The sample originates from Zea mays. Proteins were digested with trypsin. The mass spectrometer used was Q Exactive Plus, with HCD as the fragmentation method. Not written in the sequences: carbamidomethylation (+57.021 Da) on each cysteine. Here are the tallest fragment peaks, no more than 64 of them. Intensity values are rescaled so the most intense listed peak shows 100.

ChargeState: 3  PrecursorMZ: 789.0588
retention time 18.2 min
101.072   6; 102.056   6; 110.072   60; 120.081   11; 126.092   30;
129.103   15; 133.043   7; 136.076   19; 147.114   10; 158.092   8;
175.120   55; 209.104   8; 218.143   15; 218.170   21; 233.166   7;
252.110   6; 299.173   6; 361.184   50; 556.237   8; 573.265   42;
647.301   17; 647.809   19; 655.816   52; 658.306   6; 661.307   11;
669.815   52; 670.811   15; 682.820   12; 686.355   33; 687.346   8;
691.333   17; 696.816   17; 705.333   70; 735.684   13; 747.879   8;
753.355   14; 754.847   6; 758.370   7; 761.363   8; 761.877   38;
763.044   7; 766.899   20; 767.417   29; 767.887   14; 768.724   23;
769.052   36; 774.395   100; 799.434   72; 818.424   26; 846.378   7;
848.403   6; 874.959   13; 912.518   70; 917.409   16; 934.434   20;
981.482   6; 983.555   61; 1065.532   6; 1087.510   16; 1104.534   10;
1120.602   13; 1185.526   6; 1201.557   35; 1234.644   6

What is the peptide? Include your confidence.
RVQCNMGAK(mal)NHAIILPDADR
P(correct): 0.99

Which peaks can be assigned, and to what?
175.120: y1; 361.184: y3; 573.265: y5; 686.355: y6; 799.434: y7; 912.518: y8; 983.555: y9; 661.307: y17 3+; 658.306: b5; 846.378: b7; 917.409: b8; 158.092: y1-NH3; 556.237: y5-NH3; 120.081: b2-NH3 2+; 1087.510: b19-NH3 2+; 101.072: imm(Q); 110.072: imm(H); 133.043: imm(C(cam)); 687.346: y6 iso1